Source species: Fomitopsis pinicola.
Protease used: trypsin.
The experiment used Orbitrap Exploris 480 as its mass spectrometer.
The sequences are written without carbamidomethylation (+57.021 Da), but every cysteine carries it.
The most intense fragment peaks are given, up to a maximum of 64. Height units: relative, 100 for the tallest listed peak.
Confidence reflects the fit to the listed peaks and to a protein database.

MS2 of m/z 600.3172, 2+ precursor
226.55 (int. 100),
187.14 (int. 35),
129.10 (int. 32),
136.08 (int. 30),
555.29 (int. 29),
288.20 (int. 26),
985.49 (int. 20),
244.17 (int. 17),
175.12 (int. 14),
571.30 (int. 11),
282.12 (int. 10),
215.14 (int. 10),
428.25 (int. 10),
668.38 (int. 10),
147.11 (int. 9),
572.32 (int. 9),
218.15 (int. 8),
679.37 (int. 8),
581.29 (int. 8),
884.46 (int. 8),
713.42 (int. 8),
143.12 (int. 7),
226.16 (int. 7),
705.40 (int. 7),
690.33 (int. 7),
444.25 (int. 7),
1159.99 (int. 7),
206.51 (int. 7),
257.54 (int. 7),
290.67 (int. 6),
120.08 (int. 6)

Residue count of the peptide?
Its length is 11 residues.

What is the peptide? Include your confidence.
TITSELPPEGR
Match confidence: 0.99

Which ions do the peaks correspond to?
a2 = 187.14 | y5 = 555.29 | y9 = 985.49 | y1 = 175.12 | b2 = 215.14 | y6 = 668.38 | y8 = 884.46